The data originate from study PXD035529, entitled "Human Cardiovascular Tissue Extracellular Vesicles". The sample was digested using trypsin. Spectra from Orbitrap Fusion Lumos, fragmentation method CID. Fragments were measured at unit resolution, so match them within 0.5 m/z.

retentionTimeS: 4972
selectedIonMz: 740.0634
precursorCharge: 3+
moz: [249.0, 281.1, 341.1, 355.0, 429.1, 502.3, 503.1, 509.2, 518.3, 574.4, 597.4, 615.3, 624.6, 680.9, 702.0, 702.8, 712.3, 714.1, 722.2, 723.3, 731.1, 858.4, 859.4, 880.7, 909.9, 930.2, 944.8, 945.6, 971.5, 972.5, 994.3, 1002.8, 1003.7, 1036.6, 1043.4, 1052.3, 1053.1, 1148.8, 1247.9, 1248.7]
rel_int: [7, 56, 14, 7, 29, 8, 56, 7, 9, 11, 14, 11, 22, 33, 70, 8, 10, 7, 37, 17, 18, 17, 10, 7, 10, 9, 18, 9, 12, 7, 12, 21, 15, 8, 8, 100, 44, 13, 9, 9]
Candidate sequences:
1. TLEGPVPLEVIVIDQNDNRP (fairly confident)
Modified residues: none | Chemical formula: C97H160N26O33 | Precursor mass error: +1.9 ppm | Matched intensity: 40% | Bonds covered: 9 of 19 | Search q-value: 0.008 | Protein's organism: Homo sapiens | Precursor neutral mass: 2217.168 Da
Peak labels: b10-H2O^2+ (509.2) | b10^2+ (518.3) | b6 (597.4) | y5 (615.3) | b12^2+ (624.6) | b13^2+ (680.9) | y7 (858.4) | y7 iso1 (859.4) | y16^2+ (909.9) | y8 (971.5) | y8 iso1 (972.5) | y18^2+ (1002.8) | b19-H2O^2+ (1043.4) | b19^2+ (1052.3) | b11 (1148.8) | b12 (1247.9) | b12 iso1 (1248.7)